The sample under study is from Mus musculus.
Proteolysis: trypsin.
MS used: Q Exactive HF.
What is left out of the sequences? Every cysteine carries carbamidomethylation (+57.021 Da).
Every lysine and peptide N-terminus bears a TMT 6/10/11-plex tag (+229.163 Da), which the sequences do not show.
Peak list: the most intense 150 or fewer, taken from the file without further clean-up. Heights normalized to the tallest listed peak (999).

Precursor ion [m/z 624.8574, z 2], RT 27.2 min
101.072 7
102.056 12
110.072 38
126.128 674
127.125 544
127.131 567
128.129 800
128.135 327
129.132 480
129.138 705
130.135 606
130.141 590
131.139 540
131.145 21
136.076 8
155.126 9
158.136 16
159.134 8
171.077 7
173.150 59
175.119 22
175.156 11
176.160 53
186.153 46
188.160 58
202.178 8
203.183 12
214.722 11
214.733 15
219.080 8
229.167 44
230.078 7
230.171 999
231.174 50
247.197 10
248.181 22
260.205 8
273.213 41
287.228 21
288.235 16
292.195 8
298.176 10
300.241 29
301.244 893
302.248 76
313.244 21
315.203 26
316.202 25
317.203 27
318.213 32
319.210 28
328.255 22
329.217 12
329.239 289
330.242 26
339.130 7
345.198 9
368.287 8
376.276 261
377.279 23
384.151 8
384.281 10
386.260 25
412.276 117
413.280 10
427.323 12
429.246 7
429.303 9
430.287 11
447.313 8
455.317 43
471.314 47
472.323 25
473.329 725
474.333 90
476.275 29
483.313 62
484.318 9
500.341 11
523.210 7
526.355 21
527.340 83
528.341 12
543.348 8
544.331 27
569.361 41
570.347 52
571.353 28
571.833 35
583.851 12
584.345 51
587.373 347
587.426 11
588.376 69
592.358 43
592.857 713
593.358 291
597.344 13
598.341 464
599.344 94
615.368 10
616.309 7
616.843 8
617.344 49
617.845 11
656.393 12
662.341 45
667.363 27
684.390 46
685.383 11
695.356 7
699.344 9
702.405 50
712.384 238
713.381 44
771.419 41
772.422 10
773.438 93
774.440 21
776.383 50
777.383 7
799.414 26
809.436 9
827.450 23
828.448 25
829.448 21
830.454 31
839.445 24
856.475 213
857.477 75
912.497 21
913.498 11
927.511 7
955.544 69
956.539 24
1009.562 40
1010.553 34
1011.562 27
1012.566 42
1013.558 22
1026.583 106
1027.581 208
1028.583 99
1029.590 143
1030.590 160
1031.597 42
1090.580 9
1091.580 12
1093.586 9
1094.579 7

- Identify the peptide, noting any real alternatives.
  VM[Oxidation]ADNPK
Reliability: very high, 99%

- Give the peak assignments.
  126.128 reporter; 127.125 reporter; 127.131 reporter; 128.129 reporter; 128.135 reporter; 129.132 reporter; 129.138 reporter; 130.135 reporter; 130.141 reporter; 131.139 reporter; 131.145 reporter; 230.171 intact tag; 231.174 intact tag iso1; 301.244 a1; 302.248 a1 iso1; 329.239 b1; 330.242 b1 iso1; 376.276 y1; 377.279 y1 iso1; 412.276 b2-CH4SO; 413.280 b2-CH4SO iso1; 455.317 y2-H2O; 473.329 y2; 474.333 y2 iso1; 476.275 b2; 483.313 b3-CH4SO; 484.318 b3-CH4SO iso1; 569.361 y3-H2O; 570.347 y3-NH3; 571.353 y3-NH3 iso1; 587.373 y3; 588.376 y3 iso1; 592.857 prec-CH4SO^2; 593.358 prec-CH4SO^2 iso1; 598.341 b4-CH4SO; 599.344 b4-CH4SO iso1; 662.341 b4; 684.390 y4-H2O; 702.405 y4; 712.384 b5-CH4SO; 713.381 b5-CH4SO iso1; 773.438 y5; 774.440 y5 iso1; 776.383 b5; 777.383 b5 iso1; 809.436 b6-CH4SO; 856.475 y6-CH4SO; 857.477 y6-CH4SO iso1

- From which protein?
  Enoyl-CoA delta isomerase 1, mitochondrial (Eci1, P42125), residues 152 to 158.

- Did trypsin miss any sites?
  None present.